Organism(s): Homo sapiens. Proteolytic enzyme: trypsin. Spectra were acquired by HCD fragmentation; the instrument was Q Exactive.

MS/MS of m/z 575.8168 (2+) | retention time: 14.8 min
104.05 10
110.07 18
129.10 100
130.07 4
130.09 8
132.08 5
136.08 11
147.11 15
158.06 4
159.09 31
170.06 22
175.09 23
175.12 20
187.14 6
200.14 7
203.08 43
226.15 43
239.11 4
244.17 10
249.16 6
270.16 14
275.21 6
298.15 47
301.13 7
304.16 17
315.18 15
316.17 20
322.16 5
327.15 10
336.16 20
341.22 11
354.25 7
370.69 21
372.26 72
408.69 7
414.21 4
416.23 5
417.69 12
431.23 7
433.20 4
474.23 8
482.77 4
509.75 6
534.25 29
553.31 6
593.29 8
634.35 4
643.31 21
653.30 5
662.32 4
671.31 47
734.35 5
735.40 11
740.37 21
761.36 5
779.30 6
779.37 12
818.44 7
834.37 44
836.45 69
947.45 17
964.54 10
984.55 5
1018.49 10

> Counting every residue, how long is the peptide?
It contains 9 residues.

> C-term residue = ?
Lysine, written K.

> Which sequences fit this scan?
WKTTFDPKK
Assignment confidence: 99%

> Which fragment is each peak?
129.10 is y_1-H2O, 372.26 is y_3, 836.45 is y_7, 298.15 is b_2-NH3, 159.09 is imm. W, 315.18 is b_2, 147.11 is y_1, 779.37 is b_6, 735.40 is y_6, 964.54 is y_8, 130.09 is y_1-NH3, 818.44 is y_7-H2O, 354.25 is y_3-H2O, 275.21 is y_2, 761.36 is b_6-H2O, 416.23 is b_3, 482.77 is y_8²⁺, 634.35 is y_5

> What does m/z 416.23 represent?
The identity of the m/z 416.23 peak is b_3: the first 3 residues (WKT), charge 1+.

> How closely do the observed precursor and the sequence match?
Theoretical m/z 575.8164; mass error +0.7 ppm.

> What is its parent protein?
Plasma protease C1 inhibitor (SERPING1, P05155), residues 299 to 307.